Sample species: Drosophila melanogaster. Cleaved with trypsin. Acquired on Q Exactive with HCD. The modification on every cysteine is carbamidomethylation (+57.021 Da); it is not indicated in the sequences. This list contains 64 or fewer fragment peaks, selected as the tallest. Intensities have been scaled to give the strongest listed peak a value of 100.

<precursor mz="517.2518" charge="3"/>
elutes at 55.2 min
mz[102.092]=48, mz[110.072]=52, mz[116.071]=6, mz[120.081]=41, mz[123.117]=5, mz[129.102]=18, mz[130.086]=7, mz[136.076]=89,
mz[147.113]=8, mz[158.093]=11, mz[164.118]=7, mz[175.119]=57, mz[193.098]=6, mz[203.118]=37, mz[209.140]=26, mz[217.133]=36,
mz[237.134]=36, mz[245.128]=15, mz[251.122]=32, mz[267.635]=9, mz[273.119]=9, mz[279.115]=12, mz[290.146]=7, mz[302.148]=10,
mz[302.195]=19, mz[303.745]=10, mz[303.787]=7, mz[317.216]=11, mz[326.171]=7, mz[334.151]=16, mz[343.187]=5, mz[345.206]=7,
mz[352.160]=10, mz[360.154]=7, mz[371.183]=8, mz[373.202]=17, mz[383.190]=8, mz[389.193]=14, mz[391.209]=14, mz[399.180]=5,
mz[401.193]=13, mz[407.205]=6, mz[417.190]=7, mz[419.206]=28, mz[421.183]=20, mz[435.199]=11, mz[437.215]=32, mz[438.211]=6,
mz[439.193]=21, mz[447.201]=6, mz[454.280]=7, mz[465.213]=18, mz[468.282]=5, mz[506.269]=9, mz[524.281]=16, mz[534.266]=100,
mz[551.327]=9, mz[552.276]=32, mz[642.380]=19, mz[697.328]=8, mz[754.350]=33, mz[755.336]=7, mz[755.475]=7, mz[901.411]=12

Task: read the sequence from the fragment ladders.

In neutral form, the 3+ precursor at m/z 517.2518 has a mass of 1548.734 Da.

y series | from C-terminus | start H2O + H+ (19.018):
y1 175.119: +156.101 = R
y2 290.146: +115.027 = D
y3 437.215: +147.069 = F
y4 534.266: +97.051 = P
y5 697.328: +163.062 = Y
y6 754.350: +57.022 = G
y7 901.411: +147.061 = F
How far from the last y ion to MH+? 648.33 = unidentified residues

b series, N-terminal end first, starting from the mass of a proton (1.007):
b2 237.134: +236.127 = a gap that fits H + V (order open)
b3 352.160: +115.026 = D
b4 439.193: +87.033 = S
b5 552.276: +113.083 = L/I

b 552.276 plus y 901.411 differs from the neutral mass plus two protons by 97.06 = P

Together the steps give (236.127 Da)DSLPFGYPFDR, with each open stretch written as its mass. Any L could be I.

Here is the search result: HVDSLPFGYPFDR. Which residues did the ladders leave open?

236.127: HV, 236.127 by calculation
The whole peptide comes to 1548.736 Da, against 1548.734 measured.

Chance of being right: 99%
Peaks accounted for:
- y1, 175.119
- y2, 290.146
- y3, 437.215
- y4, 534.266
- y4 2+, 267.635
- y5, 697.328
- y6, 754.350
- y7, 901.411
- b2, 237.134
- b3, 352.160
- b4, 439.193
- b5, 552.276
- y1-NH3, 158.093
- y2-NH3, 273.119
- y3-H2O, 419.206
- b3-H2O, 334.151
- b4-H2O, 421.183
- a2, 209.140
- a5, 524.281
- int(PF-CO), 217.133
- int(PF), 245.128
- int(PFG), 302.148
- int(PFD), 360.154
- int(PFGY), 465.213
- imm H, 110.072
- imm F, 120.081
- imm Y, 136.076